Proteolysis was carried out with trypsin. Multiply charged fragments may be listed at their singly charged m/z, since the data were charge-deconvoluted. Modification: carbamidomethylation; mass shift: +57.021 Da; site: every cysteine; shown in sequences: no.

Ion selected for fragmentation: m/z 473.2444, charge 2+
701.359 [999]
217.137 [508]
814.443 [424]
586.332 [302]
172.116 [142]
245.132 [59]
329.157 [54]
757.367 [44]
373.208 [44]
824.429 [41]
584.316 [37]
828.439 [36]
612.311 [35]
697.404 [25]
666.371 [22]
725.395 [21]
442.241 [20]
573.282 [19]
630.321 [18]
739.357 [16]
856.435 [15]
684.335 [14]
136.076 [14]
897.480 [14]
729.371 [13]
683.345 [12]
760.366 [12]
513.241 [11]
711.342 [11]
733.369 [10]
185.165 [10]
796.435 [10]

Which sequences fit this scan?
* MLDGRPSVA - 0.99

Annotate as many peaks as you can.
a2 = 217.137, b2 = 245.132, int(DGR) = 329.157, y4 = 373.208, int(LDGR) = 442.241, b5 = 573.282, y6 = 586.332, y7-H2O = 683.345, y7-NH3 = 684.335, y7 = 701.359, a7 = 729.371, b7-H2O = 739.357, b7 = 757.367, y8-H2O = 796.435, y8 = 814.443, a8 = 828.439, b8 = 856.435

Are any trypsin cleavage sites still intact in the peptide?
No missed cleavages.